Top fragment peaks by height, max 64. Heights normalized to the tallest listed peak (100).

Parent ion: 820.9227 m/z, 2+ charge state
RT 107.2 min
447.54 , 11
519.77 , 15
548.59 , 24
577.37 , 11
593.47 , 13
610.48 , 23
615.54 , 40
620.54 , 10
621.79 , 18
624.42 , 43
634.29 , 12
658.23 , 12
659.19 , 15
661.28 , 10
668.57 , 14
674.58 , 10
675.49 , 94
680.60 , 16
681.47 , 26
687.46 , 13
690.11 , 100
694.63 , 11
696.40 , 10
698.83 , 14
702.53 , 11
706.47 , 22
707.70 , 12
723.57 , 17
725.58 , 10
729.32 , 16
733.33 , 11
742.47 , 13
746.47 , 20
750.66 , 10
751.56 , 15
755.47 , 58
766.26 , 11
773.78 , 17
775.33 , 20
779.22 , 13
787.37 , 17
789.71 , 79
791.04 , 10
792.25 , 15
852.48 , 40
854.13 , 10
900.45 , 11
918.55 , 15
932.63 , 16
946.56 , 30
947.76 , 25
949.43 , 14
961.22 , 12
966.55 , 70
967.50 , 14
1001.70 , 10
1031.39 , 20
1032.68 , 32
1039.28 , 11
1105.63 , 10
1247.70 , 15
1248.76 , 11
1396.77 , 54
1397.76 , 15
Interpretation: [+43.0058]-AFKGYIENPTTMLL (weak) or AFK[+43.0058]GYIENPTTMLL (very weak)
The site of the modification is ambiguous.
Neutral mass: 1639.831 Da
Annotation for the leading candidate: [(675.49, "y6"), (789.71, "y7"), (918.55, "y8"), (447.54, "b4"), (610.48, "b5"), (723.57, "b6"), (852.48, "b7"), (966.55, "b8"), (1396.77, "b12"), (755.47, "b13^2"), (593.47, "b5-NH3"), (706.47, "b6-NH3"), (1247.70, "b11-H2O"), (967.50, "b8 M+1"), (1248.76, "b11-H2O M+1"), (1397.76, "b12 M+1")]

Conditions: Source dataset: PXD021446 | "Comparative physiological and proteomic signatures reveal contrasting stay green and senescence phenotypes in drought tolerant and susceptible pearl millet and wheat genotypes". The study covers Triticum aestivum and [Pennisetum] glaucum subsp. monodii. Conditions of this sample: extract: total protein, SDS-PAGE pre-fractionated, in-gel tryptic digest. For digestion, trypsin was used. Measured on LTQ Orbitrap Elite (CID). Fragment tolerance: 0.5 m/z.